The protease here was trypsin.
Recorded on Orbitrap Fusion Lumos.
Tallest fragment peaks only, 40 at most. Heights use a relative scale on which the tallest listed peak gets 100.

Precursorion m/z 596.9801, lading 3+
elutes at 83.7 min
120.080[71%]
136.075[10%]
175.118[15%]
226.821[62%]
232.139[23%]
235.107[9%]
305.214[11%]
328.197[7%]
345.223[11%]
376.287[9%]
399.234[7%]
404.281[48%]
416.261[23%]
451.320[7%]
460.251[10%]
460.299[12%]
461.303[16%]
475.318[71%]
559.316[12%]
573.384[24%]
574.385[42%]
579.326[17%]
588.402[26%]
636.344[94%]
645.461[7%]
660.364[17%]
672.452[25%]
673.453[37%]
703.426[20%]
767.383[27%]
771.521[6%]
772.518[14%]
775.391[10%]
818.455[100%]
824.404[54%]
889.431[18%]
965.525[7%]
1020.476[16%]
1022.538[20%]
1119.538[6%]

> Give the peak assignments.
y1+ at 175.118; y3+ at 345.223; y4+ at 416.261; y5+ at 579.326; y6+ at 636.344; y7+ at 767.383; y8+ at 824.404; b1+ at 404.281; b2+ at 475.318; b3+ at 588.402; b4+ at 703.426; b5+ at 818.455; b6+ at 965.525; b7+ at 1022.538; y3-NH3+ at 328.197; y4-NH3+ at 399.234; a1+ at 376.287; internal YA at 235.107; F immonium at 120.080; Y immonium at 136.075; cleaved tag at 305.214

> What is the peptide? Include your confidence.
(tmtpro)-VALDDFGMGYAGLR
Estimated probability: 99%
Competing matches: none in contention